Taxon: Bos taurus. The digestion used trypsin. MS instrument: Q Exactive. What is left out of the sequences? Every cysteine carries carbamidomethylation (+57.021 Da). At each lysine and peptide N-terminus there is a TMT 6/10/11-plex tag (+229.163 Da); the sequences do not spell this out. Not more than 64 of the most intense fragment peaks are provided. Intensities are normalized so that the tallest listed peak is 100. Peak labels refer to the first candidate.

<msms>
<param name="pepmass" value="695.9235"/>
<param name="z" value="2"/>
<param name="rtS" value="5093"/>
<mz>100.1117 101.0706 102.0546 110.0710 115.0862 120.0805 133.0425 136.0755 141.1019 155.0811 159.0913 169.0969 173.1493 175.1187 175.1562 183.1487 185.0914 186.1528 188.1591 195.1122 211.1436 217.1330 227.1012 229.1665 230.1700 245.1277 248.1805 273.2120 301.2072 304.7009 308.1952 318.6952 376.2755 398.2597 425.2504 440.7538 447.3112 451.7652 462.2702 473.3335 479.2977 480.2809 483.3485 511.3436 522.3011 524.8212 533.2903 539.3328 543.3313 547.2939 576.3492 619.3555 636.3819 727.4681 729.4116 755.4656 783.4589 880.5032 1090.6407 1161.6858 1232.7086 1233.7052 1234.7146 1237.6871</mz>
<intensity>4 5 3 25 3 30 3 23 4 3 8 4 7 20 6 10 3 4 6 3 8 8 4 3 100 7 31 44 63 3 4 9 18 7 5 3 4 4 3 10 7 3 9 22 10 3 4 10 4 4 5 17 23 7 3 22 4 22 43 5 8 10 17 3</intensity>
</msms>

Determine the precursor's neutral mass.
From (m/z − 1.00728) × 2 we get 1389.832 Da.

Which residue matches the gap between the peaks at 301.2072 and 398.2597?
The residue matching the gap of 97.0525 is proline (P), residue mass 97.0528.

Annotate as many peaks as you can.
ion	m/z
immonium F	120.0805
internal-PG	155.0811
y1	175.1187
internal-PL-CO	183.1487
internal-PP	195.1122
internal-PL	211.1436
internal-PF-CO	217.1330
tag ion	230.1700
internal-PF	245.1277
a1	273.2120
b1	301.2072
internal-PLP	308.1952
y6++	318.6952
b2	398.2597
y4-NH3	425.2504
y8++	440.7538
internal-PPPGL	462.2702
a3	483.3485
b3	511.3436
y5-NH3	522.3011
y5	539.3328
y6-NH3	619.3555
y6	636.3819
a5	727.4681
b5	755.4656
y8	880.5032
y10	1090.6407

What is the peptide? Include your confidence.
1. APLPFPPPGLR (prob. 99%)

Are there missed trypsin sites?
Zero missed sites.

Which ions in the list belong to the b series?
b1, b2, b3 and b5.